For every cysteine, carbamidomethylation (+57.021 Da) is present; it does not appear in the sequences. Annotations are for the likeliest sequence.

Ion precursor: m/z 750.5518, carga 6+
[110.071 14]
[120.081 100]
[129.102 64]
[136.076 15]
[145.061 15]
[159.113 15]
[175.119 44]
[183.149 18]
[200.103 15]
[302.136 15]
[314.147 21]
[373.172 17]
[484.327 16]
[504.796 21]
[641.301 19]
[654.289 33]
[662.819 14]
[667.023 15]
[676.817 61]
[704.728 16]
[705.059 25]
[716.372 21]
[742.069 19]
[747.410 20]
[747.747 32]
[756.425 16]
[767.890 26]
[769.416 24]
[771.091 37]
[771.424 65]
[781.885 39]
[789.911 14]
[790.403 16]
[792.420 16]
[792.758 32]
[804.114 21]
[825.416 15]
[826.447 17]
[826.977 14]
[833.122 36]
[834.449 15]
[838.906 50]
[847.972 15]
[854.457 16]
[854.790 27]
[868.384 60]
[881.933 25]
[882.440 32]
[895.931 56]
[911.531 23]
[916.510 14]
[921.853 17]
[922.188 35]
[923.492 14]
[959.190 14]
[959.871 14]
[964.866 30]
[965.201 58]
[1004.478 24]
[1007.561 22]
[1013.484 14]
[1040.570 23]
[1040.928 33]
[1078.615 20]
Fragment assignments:
120.081 → immonium F
676.817 → b11++
868.384 → b7
895.931 → b15++
838.906 → b14++
175.119 → y1
781.885 → b13++
654.289 → b5
792.758 → y19+++ iso1
854.790 → y21+++ iso1
314.147 → b2
641.301 → b10++
792.420 → y19+++
854.457 → y21+++
ID: [Formyl]-ERPQDVDQREAPLNNFSVAQCQLM[Oxidation]KTERPRPNTFIIR (0.25)
Precursor neutral mass: 4497.267 Da

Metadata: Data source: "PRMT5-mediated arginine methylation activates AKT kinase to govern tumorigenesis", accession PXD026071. Taxon: Homo sapiens. Experimental condition: strain: HEK293T; material: cells; genotype: HA-AKT1 overexpression; time: 48 h post transfection; extract: HA immunoprecipitation, AKT1 gel band. Protein digestion was performed with trypsin. Which instrument and fragmentation? Orbitrap Fusion Lumos and HCD.